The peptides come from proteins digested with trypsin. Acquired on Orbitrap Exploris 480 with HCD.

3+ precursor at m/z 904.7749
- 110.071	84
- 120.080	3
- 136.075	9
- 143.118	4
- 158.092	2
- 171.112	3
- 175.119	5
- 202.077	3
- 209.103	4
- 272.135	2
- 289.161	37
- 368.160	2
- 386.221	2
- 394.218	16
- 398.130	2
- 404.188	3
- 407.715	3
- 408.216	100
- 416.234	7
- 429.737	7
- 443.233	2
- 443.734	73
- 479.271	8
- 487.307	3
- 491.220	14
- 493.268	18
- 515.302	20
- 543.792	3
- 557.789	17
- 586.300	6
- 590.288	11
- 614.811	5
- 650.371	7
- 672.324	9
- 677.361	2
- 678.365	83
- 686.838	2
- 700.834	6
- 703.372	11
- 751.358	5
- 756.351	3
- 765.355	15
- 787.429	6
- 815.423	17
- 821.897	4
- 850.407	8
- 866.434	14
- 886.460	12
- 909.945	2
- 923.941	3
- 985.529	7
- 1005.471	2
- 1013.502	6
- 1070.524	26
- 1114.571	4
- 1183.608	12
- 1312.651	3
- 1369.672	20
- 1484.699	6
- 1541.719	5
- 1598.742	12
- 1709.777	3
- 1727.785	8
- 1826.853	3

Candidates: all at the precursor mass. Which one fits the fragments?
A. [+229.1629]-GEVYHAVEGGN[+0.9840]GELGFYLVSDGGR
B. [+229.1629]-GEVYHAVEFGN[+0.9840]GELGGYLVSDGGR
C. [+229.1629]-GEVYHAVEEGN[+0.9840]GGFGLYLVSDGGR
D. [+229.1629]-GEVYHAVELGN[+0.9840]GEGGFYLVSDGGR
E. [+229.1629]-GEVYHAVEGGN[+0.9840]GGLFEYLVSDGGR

Choice A ([+229.1629]-GEVYHAVEGGN[+0.9840]GELGFYLVSDGGR).

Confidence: confident
Marked peaks: [(408.216, "b(5)++"), (110.071, "H immonium"), (678.365, "b(4)"), (443.734, "b(6)++"), (289.161, "y(3)"), (1070.524, "y(10)"), (1369.672, "y(13)"), (515.302, "b(3)"), (493.268, "b(7)++"), (815.423, "b(5)"), (557.789, "b(8)++"), (765.355, "b(13)++"), (491.220, "y(5)"), (866.434, "y(8)"), (1183.608, "y(11)"), (1598.742, "y(16)"), (886.460, "b(6)"), (703.372, "y(7)"), (590.288, "y(6)"), (672.324, "b(11)++"), (136.075, "Y immonium"), (850.407, "b(15)++"), (1727.785, "y(17)"), (416.234, "b(2)"), (650.371, "a(4)"), (985.529, "b(7)"), (1013.502, "y(9)"), (586.300, "b(9)++"), (1484.699, "y(14)"), (787.429, "a(5)"), (700.834, "b(12)++"), (1541.719, "y(15)"), (614.811, "b(10)++"), (175.119, "y(1)"), (1114.571, "b(8)"), (821.897, "b(14)++"), (143.118, "internal-AV-CO"), (209.103, "internal-HA"), (923.941, "b(16)++"), (1312.651, "y(12)"), (487.307, "a(3)"), (1826.853, "y(18)"), (120.080, "F immonium"), (756.351, "b(13)-H2O++"), (404.188, "y(4)"), (171.112, "internal-AV"), (1709.777, "y(17)-H2O"), (158.092, "y(1)-NH3"), (1005.471, "b(17)++"), (368.160, "internal-GFY"), (272.135, "y(3)-NH3")]